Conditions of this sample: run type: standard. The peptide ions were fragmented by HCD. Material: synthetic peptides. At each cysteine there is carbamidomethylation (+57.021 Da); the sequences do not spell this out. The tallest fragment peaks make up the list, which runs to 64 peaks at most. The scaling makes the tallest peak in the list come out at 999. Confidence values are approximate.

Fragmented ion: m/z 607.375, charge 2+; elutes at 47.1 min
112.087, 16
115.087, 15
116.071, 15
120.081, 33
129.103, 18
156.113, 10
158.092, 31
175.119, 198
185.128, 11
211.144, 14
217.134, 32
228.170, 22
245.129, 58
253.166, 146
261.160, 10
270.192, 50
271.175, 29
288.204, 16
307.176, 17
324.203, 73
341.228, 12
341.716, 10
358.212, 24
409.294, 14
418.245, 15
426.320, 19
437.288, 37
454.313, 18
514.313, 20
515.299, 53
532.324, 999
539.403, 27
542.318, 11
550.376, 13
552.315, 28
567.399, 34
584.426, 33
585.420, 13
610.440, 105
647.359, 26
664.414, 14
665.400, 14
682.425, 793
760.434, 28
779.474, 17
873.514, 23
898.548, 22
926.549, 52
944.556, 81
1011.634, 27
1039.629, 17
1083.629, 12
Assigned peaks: 112.087 imm R-NH3; 120.081 imm F; 158.092 y1-NH3; 175.119 y1; 185.128 internal AL; 217.134 internal PF-CO; 245.129 internal PF; 253.166 b2-NH3; 261.160 internal FL; 270.192 b2; 271.175 y2-NH3; 288.204 y2; 324.203 b3-NH3; 341.228 b3; 341.716 b6²⁺; 358.212 internal PFL; 418.245 y3-NH3; 426.320 a4; 437.288 b4-NH3; 454.313 b4; 514.313 y4-H2O; 515.299 y4-NH3; 532.324 y4; 539.403 a5; 542.318 y9-NH3²⁺; 550.376 b5-NH3; 567.399 b5; 664.414 b6-H2O; 665.400 b6-NH3; 682.425 b6; 760.434 y6; 779.474 b7; 873.514 y7; 898.548 a8; 926.549 b8; 944.556 y8; 1011.634 a9; 1039.629 b9; 1083.629 y9-NH3
Candidate: LRALLDPFLR - 99%
Modified residues: none; Elemental formula: C57H96N16O13; Monoisotopic mass: 1212.7343 Da; Neutral mass: 1212.735 Da; Residues whose order the peaks leave open: L1-R2